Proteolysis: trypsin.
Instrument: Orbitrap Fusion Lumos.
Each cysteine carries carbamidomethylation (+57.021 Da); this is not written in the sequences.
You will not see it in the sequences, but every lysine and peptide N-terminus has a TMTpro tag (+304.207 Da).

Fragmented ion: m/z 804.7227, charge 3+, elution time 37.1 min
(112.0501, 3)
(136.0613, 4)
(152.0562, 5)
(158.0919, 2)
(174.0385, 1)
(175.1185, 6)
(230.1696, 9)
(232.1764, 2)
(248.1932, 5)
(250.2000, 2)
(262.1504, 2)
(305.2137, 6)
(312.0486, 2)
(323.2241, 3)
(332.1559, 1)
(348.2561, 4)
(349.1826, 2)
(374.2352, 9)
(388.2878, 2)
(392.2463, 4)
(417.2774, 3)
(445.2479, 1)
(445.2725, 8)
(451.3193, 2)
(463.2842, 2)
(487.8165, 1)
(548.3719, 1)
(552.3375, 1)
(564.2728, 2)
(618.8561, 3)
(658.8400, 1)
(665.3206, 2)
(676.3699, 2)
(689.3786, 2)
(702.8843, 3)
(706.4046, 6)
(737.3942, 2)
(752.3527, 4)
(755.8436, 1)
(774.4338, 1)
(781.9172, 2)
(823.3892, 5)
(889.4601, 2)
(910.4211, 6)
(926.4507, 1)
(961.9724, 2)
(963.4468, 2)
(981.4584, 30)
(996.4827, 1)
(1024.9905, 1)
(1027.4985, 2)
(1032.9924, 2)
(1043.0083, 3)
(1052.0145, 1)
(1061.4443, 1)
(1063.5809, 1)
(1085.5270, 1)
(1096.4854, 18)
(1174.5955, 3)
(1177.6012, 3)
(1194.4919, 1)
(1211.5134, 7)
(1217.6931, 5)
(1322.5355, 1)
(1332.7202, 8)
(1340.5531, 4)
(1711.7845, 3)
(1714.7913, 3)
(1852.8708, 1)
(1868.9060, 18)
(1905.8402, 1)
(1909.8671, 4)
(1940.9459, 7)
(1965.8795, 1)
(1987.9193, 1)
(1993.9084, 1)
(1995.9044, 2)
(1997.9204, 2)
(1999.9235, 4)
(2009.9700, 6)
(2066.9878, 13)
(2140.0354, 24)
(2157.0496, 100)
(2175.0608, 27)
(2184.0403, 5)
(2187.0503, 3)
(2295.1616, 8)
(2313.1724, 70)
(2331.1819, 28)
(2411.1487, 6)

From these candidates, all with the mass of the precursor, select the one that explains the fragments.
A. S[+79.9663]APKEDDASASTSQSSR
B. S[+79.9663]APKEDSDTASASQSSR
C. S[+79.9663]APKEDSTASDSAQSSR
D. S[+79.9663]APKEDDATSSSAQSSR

Choice A (S[+79.9663]APKEDDASASTSQSSR).

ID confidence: 0.99
Ions assigned:
981.4584 → y10
1096.4854 → y11
445.2725 → b2-98
1211.5134 → y12
1940.9459 → y16
910.4211 → y9
305.2137 → cleaved tag
175.1185 → y1
823.3892 → y8
1340.5531 → y13
752.3527 → y7
702.8843 → b8-98^2+
665.3206 → y6
963.4468 → y10-18
564.2728 → y5
781.9172 → b10-98^2+
889.4601 → int PKEDD
262.1504 → y2
349.1826 → y3
158.0919 → y1-17
961.9724 → y16-18^2+
1194.4919 → y12-17
487.8165 → b4-98^2+
332.1559 → y3-17
552.3375 → b5-98^2+
1852.8708 → y15-17
774.4338 → int PKED
658.8400 → b6^2+
1322.5355 → y13-18
926.4507 → y15-18^2+